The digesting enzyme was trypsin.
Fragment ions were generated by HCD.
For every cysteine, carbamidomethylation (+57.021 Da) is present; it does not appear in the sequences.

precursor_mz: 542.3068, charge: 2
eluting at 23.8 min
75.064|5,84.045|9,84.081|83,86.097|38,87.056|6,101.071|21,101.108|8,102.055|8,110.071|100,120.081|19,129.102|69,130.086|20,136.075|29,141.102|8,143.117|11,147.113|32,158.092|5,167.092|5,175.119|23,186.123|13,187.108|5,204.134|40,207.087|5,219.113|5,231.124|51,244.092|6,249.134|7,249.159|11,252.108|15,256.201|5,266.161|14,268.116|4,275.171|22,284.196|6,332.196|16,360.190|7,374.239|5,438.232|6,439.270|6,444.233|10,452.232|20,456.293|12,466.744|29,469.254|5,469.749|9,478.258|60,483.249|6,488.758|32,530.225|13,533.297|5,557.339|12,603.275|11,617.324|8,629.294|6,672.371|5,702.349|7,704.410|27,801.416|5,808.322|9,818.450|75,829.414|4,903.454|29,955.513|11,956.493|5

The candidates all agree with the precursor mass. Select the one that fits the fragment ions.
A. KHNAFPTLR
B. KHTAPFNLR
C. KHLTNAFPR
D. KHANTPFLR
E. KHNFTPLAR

It's E: KHNFTPLAR.

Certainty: very high, 99%
Marked peaks:
m/z 84.081: immonium K-NH3
m/z 86.097: immonium L/I
m/z 87.056: immonium N
m/z 101.108: a(1)
m/z 110.071: immonium H
m/z 120.081: immonium F
m/z 158.092: y(1)-NH3
m/z 175.119: y(1)
m/z 249.134: b(2)-NH3
m/z 266.161: b(2)
m/z 439.270: y(4)-NH3
m/z 456.293: y(4)
m/z 469.254: y(8)-H2O++
m/z 469.749: y(8)-NH3++
m/z 478.258: y(8)++
m/z 533.297: precursor-H2O++
m/z 557.339: y(5)
m/z 704.410: y(6)
m/z 818.450: y(7)
m/z 955.513: y(8)